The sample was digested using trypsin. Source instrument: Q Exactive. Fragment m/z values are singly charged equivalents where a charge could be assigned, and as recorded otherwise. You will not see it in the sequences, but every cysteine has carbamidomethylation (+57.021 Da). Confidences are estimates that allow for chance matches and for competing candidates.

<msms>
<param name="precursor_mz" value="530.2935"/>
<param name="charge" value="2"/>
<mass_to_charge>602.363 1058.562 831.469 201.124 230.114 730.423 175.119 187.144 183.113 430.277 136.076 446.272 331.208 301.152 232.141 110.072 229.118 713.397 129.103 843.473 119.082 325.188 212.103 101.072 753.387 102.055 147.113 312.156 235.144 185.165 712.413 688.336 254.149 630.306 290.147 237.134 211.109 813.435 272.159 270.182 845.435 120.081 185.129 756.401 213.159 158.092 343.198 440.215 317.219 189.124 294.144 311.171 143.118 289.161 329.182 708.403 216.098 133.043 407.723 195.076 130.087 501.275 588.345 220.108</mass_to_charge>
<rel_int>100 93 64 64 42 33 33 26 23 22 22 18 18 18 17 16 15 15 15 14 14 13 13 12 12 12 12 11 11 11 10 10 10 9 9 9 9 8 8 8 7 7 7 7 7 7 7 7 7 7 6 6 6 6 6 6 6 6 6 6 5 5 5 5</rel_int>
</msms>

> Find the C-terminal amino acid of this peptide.
Arginine, symbol R.

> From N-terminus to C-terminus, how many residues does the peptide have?
Its length is 10 residues.

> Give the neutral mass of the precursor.
Mass (neutral) 1058.572 Da, computed as (m/z − 1.00728) × 2.

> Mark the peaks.
y1 175.119, y2 232.141, y3 331.208, y4 430.277, y6 602.363, y7 730.423, y8 831.469, b2 229.118, b6 630.306, y1-NH3 158.092, y7-H2O 712.413, y7-NH3 713.397, y8-NH3++ 407.723, b2-H2O 211.109, b3-H2O 312.156, b4-H2O 440.215, a1 102.055, a2 201.124, int. TQ-H2O 212.103, int. TQ 230.114, int. ATV-H2O 254.149, int. ATV 272.159, int. TQA 301.152, int. VTQ-H2O 311.171, int. VTQ 329.182, immonium Q 101.072

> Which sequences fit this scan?
EVTQATVVGR, very strong, 99%

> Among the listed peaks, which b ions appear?
b2 and b6.

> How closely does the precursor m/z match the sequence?
The mass error is +0.4 ppm, as the calculated m/z is 530.2933.

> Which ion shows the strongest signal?
What appears at m/z 602.363 is y6, namely the last 6 residues (ATVVGR), charge 1+.